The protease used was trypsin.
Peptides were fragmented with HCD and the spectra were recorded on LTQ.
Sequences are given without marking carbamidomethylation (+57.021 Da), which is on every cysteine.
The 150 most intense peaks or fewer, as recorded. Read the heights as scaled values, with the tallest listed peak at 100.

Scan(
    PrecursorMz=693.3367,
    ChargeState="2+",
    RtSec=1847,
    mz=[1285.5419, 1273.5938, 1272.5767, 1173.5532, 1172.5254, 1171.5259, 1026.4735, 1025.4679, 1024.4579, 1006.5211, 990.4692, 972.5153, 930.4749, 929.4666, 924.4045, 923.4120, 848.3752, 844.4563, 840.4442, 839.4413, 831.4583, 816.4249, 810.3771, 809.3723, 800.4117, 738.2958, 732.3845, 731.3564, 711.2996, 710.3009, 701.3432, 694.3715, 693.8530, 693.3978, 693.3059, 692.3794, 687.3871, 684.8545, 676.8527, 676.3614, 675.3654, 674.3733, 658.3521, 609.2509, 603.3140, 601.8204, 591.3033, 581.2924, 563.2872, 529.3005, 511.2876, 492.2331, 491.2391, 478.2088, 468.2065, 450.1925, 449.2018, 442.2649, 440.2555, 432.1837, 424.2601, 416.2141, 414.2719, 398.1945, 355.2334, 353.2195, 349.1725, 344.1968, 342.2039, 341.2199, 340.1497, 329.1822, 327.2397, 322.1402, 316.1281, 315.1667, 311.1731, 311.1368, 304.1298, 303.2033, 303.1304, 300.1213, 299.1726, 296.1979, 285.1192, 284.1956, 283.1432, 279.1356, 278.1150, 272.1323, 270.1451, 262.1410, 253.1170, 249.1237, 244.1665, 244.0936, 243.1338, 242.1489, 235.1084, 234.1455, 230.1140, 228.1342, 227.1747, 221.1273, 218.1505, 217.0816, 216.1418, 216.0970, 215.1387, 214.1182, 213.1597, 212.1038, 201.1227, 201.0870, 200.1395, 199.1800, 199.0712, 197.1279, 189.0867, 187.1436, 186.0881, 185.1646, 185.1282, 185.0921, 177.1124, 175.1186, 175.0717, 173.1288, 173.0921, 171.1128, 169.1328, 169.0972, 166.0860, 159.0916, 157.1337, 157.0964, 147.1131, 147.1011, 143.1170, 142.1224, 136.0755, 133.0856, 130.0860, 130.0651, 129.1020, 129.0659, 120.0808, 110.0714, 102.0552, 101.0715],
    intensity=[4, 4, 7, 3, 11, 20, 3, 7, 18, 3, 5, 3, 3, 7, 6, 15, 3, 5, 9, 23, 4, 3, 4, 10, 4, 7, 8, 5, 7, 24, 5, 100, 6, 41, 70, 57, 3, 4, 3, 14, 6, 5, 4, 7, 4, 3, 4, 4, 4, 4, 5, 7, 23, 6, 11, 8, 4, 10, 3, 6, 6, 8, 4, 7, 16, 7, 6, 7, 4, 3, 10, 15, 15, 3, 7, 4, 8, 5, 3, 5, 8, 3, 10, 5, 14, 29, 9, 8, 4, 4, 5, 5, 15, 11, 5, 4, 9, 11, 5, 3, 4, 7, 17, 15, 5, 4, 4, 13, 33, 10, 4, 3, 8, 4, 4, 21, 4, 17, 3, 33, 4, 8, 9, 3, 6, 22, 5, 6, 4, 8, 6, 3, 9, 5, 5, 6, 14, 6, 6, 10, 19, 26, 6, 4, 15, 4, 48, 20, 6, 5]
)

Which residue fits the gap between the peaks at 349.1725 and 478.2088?
With a residue mass of 129.0426, glutamate (E) matches the gap of 129.0363.

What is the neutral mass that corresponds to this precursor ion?
1384.659 Da, from (m/z − 1.00728) × 2.

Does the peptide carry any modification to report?
No modification to report.

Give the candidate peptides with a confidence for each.
ITFTNVTMESDK
Match probability: 0.99
Runners-up: none

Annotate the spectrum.
102.0552 Imm-E, 120.0808 Imm-F, 129.1020 y1-H2O, 130.0860 y1-NH3, 147.1131 y1, 187.1436 a2, 197.1279 b2-H2O, 215.1387 b2, 216.1418 b2 M+1, 262.1410 y2, 315.1667 internal TNV, 344.1968 b3-H2O, 349.1725 y3, 416.2141 internal TNVT, 478.2088 y4, 609.2509 y5, 658.3521 b6-H2O, 676.3614 b6, 710.3009 y6, 711.2996 y6 M+1, 809.3723 y7, 810.3771 y7 M+1, 923.4120 y8, 1024.4579 y9, 1025.4679 y9 M+1, 1026.4735 y9 M+2, 1171.5259 y10, 1172.5254 y10 M+1, 1272.5767 y11

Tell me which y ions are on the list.
y1, y2, y3, y4, y5, y6, y7, y8, y9, y10 and y11.

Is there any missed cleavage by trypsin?
Count: 0.

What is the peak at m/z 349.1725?
Peak at m/z 349.1725, assigned y3: the last 3 residues (SDK), charge 1+.